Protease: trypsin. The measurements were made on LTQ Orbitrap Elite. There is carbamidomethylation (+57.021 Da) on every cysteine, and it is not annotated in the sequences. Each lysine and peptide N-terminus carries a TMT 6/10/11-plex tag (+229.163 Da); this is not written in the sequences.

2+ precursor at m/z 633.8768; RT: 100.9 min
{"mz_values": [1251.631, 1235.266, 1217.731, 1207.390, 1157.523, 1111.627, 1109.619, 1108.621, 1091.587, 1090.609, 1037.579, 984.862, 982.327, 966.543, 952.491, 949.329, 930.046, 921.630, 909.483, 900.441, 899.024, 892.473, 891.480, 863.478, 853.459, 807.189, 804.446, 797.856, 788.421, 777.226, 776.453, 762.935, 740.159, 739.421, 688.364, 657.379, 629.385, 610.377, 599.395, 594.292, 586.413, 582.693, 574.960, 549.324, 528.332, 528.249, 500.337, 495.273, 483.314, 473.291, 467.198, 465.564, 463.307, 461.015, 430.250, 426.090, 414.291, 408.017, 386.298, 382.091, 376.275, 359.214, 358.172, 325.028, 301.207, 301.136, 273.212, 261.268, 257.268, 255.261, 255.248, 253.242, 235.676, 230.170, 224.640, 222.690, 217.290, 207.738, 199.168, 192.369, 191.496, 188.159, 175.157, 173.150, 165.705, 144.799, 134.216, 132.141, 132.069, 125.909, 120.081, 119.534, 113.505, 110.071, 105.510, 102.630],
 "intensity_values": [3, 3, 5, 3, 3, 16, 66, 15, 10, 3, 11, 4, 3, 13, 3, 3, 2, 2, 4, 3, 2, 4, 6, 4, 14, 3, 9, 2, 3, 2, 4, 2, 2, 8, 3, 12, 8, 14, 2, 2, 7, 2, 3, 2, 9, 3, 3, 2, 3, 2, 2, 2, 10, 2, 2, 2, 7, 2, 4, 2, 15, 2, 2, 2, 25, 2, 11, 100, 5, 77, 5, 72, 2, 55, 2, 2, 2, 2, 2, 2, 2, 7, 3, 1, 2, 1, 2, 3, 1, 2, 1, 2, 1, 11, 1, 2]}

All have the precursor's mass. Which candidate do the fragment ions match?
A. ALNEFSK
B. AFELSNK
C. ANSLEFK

Candidate A, ALNEFSK.

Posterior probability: 99%
Assigned peaks: 120.081 immonium F, 230.170 cleaved tag, 273.212 a1+, 301.207 b1+, 376.275 y1+, 386.298 a2+, 414.291 b2+, 463.307 y2+, 500.337 a3+, 528.332 b3+, 610.377 y3+, 629.385 a4+, 657.379 b4+, 739.421 y4+, 776.453 a5+, 804.446 b5+, 853.459 y5+, 863.478 a6+, 891.480 b6+, 966.543 y6+